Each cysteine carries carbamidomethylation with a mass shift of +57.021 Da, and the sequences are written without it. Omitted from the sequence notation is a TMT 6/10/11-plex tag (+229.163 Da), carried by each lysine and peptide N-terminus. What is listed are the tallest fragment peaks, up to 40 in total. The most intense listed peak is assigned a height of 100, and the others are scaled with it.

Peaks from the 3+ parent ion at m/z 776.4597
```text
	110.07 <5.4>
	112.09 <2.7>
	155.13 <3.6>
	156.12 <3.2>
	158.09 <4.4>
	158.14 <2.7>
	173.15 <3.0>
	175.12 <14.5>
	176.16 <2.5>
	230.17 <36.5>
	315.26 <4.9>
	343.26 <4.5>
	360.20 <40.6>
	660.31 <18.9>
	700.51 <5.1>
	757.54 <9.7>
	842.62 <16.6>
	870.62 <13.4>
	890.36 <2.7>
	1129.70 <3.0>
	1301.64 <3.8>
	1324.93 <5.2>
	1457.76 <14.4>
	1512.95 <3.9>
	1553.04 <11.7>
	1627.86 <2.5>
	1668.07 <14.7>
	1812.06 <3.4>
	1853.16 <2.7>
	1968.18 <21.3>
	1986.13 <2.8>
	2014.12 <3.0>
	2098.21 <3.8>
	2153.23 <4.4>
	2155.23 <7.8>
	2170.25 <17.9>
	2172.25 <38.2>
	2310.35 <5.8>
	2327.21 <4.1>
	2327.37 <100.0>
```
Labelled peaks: 2327.37 [precursor]; 360.20 [y4]; 230.17 [tag ion]; 1968.18 [b12]; 660.31 [y7]; 842.62 [a4]; 1668.07 [b9]; 175.12 [y1]; 1457.76 [y12]; 870.62 [b4]; 1553.04 [b8]; 757.54 [b3]; 1324.93 [b6]; 700.51 [b2]; 315.26 [a1]; 343.26 [b1]; 158.09 [y1-17]; 112.09 [imm R-17]; 1853.16 [b11]; 890.36 [y9]; 1627.86 [y14]
Candidates: {"IKGIPKLDDANDAGGR": 0.99}
Modifications: only the fixed ones
Elemental formula: C93[13C]12H178N25[15N]3O30
Calculated monoisotopic mass: 2326.3577 Da
Bonds covered: 11 of 15
Organism: Homo sapiens
Neutral mass: 2326.357 Da
Residues whose order the peaks leave open: P5-K6, A10-N11, A13-G15

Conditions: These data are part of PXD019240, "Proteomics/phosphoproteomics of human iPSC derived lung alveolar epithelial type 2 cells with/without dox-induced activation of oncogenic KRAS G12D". Source organism: Homo sapiens. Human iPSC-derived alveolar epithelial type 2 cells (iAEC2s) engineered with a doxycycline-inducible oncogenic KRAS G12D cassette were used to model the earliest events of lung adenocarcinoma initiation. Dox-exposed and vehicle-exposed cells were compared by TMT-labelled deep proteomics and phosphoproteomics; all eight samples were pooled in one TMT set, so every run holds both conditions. Experimental condition: strain: iPSC line with NKX2-1 GFP and SFTPC tdTomato reporters; material: iPSC-derived alveolar epithelial type 2 cells; genotype: doxycycline-inducible KRAS G12D in AAVS1; extract: whole proteome; tmt mix: doxycycline vs vehicle. Proteins were digested with trypsin. Acquisition was done on Q Exactive HF-X. Peaks come from MaxQuant's processed lists, in which most multiply charged fragments are given as 1+.